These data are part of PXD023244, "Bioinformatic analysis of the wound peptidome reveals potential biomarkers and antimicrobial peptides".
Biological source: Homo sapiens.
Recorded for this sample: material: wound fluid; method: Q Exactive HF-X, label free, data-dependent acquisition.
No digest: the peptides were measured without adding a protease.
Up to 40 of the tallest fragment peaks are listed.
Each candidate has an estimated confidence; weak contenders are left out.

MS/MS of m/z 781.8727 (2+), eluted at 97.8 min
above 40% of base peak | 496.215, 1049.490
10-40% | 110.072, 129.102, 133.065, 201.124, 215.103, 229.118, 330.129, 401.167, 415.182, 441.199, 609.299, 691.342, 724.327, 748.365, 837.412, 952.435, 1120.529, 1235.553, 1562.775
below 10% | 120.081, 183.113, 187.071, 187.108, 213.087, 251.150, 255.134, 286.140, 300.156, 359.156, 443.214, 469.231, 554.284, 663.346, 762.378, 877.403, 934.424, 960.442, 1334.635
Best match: IDVDAPDIDIHGPDA (confidence 0.99)
Mods: none | Theoretical neutral mass: 1561.7260 Da | Bonds covered: 10 of 14 | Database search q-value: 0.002 | Protein: Neuroblast differentiation-associated protein AHNAK (AHNAK, Q09666) | Position in protein: 3260-3274 | Observed mass: 1561.731 Da | Residues whose order the peaks leave open: I1-D2, G12-A15
Marked peaks: y4 359.156, y5 496.215, y6 609.299, y7 724.327, y8 837.412, y9 952.435, y10 1049.490, y11 1120.529, y12 1235.553, y13 1334.635, b2 229.118, b4 443.214, y2-H2O 187.071, y9-H2O 934.424, a2 201.124, int. DV-CO 187.108, int. PD 213.087, int. DV 215.103, int. IH 251.150, int. VDA 286.140, int. DVD 330.129, int. DVDA 401.167, int. PDID 441.199, int. PDIDI 554.284, int. PDIDIH 691.342, Imm-H 110.072